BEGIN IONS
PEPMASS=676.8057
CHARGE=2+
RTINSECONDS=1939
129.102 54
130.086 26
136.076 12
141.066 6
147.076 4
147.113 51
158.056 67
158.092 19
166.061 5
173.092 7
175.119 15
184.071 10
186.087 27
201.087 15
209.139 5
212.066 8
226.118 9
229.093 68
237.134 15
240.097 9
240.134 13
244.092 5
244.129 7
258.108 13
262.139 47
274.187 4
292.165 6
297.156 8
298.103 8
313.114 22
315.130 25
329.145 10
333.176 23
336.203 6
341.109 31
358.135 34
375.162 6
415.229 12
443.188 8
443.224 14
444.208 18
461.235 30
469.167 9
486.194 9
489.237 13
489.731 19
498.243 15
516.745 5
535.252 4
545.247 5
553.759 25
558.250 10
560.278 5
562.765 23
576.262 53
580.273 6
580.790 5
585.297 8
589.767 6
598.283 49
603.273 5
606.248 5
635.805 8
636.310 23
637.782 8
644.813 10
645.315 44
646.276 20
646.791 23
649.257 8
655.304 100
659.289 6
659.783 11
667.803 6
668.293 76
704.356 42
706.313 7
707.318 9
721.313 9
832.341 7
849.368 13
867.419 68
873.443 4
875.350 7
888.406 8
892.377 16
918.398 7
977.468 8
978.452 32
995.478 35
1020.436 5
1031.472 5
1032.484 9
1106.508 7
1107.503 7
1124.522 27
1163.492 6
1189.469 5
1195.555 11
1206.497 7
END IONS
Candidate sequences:
1. [+43.0058]-NAEQYKDQADK [75%]
2. other [25%]
Annotation:
ion	m/z
y1-H2O	129.102
y1-NH3	130.086
Imm-Y	136.076
y1	147.113
b1	158.056
AE-CO internal	173.092
AE internal	201.087
b2-NH3	212.066
b2	229.093
EQ-H2O internal	240.097
DQ internal	244.092
y2-H2O	244.129
EQ internal	258.108
y2	262.139
YK internal	292.165
DQA internal	315.130
AEQ internal	329.145
y3	333.176
b3-NH3	341.109
b3	358.135
y4-H2O	443.224
y4-NH3	444.208
y4	461.235
b4-NH3	469.167
b4	486.194
y8-H2O^2	489.237
y8-NH3^2	489.731
y8^2	498.243
QYKD internal	535.252
y9-H2O^2	553.759
y5-H2O	558.250
y9^2	562.765
y5	576.262
y10-NH3^2	589.767
y10^2	598.283
b5	649.257
precursor-H2O^2	667.803
precursor-NH3^2	668.293
y6	704.356
y7	867.419
b7-NH3	875.350
b7	892.377
y8-H2O	977.468
y8-NH3	978.452
y8	995.478
b8	1020.436
y9-H2O	1106.508
y9-NH3	1107.503
y9	1124.522
b10-NH3	1189.469
y10	1195.555
b10	1206.497

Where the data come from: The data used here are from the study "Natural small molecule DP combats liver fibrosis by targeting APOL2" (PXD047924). Species sampled: Homo sapiens. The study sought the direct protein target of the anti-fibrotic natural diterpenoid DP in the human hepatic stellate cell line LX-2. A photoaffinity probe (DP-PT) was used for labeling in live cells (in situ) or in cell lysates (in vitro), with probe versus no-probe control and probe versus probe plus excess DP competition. Sample details: strain: LX-2; material: hepatic stellate cell lysate (in vitro labeling); comparison: 10 µM DP-PT probe versus 10 µM DP-PT probe plus 50 µM DP. Peptides were produced with trypsin as the protease. The instrument was Q Exactive, and the fragmentation method was HCD.